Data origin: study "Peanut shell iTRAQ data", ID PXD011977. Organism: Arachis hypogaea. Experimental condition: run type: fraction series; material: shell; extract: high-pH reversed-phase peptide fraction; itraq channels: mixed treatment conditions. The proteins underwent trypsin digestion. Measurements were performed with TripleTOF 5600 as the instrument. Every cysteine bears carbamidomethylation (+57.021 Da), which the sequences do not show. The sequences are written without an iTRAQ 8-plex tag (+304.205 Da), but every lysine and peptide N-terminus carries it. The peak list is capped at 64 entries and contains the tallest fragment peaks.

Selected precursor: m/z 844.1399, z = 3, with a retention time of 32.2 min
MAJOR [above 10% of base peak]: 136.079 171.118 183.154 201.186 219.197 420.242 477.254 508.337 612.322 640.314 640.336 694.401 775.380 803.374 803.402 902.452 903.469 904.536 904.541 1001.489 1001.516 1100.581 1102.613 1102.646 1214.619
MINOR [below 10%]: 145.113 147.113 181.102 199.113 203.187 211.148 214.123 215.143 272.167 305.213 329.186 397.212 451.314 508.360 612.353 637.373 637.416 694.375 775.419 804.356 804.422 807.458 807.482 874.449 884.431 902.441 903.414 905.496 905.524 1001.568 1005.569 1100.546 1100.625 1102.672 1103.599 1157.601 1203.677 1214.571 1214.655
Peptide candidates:
1. DGYYVVVGGITPTPLGEGK	secure
Precursor error: +1.5 ppm; Intensity explained: 56%; Bond coverage: 18 of 18; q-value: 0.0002; Stretches of unproven order: none
Peak labels:
451.314  y1
508.337  y2
637.373  y3
694.401  y4
807.482  y5
904.541  y6
1005.569  y7
1102.646  y8
1203.677  y9
420.242  b1
477.254  b2
640.314  b3
803.374  b4
902.452  b5
1001.516  b6
1100.581  b7
1157.601  b8
1214.619  b9
884.431  b5-H2O
612.322  a3
874.449  a5